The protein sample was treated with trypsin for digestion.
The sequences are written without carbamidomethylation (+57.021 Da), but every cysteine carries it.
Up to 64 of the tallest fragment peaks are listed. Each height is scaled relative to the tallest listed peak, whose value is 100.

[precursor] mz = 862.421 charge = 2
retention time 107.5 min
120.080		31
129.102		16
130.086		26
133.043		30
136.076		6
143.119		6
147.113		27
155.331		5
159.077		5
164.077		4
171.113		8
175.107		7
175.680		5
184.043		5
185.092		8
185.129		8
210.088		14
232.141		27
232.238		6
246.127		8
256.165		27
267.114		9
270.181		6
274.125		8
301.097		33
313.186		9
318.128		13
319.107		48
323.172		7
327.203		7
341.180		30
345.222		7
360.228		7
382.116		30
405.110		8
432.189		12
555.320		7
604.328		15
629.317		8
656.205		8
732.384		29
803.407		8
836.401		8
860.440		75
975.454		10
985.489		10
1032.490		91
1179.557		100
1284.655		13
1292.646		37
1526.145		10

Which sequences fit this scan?
- GTCILFGDGAGACVIGR, probability 0.99

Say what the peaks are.
120.080 (imm(F)), 133.043 (imm(C(cam))), 143.119 (IG-CO internal), 159.077 (b2), 171.113 (IG internal), 232.141 (y2), 270.181 (VIG internal), 301.097 (b3-H2O), 319.107 (b3), 345.222 (y3), 432.189 (b4), 604.328 (y5), 732.384 (y7), 803.407 (y8), 860.440 (y9), 975.454 (y10), 1032.490 (y11), 1179.557 (y12), 1292.646 (y13)

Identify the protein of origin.
Beta-ketoacyl-[acyl-carrier-protein] synthase III (fabH, O24994, Helicobacter pylori), residues 155 to 171.